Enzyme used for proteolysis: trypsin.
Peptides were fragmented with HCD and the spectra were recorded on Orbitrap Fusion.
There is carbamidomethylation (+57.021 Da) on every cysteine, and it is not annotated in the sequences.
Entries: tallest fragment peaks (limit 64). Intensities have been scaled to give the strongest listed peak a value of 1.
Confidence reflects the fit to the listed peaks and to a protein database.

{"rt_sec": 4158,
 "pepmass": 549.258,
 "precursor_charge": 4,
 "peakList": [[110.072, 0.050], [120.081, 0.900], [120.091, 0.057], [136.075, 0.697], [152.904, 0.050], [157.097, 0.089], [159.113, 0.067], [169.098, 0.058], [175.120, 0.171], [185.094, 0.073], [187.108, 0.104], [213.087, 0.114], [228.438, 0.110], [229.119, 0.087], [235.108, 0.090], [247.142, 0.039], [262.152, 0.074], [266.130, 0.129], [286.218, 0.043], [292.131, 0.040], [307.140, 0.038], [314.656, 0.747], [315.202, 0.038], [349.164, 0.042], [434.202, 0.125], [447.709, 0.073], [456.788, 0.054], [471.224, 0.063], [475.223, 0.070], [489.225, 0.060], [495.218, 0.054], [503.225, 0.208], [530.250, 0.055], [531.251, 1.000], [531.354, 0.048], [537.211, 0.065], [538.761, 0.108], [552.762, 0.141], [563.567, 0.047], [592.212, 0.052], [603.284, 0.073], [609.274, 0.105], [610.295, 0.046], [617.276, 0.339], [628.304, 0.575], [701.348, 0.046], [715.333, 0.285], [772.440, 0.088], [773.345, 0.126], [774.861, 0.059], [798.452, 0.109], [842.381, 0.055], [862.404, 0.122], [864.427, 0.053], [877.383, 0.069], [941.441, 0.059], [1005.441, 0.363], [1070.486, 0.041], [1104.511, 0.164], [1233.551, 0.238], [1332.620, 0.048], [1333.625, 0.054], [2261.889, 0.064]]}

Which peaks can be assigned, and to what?
175.120 y1 +R; 434.202 y4 +GSD; 531.251 y5 +P; 266.130 y5++; 628.304 y6 +P; 314.656 y6++; 715.333 y7 +S; 862.404 y8 +F; 877.383 b8; 1005.441 b9 +Q; 503.225 b9++; 1104.511 b10 +V; 552.762 b10++; 1233.551 b11 +E; 617.276 b11++; 1332.620 b12 +V; 610.295 y6-H2O; 349.164 y7-H2O++; 774.861 b14-H2O++; 157.097 int SP-CO; 185.094 int SP; 229.119 int VE; 235.108 int FS; 247.142 int VF; 110.072 Imm-H; 120.081 Imm-F; 136.075 Imm-Y; 1333.625 b12 isotope

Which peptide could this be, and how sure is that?
YGGLHFSDQVEVFSPPGSDR (99%)

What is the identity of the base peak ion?
The peak at m/z 531.251 is the ion y5, which here means the last 5 residues (PGSDR), charge 1+.

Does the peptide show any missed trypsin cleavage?
None.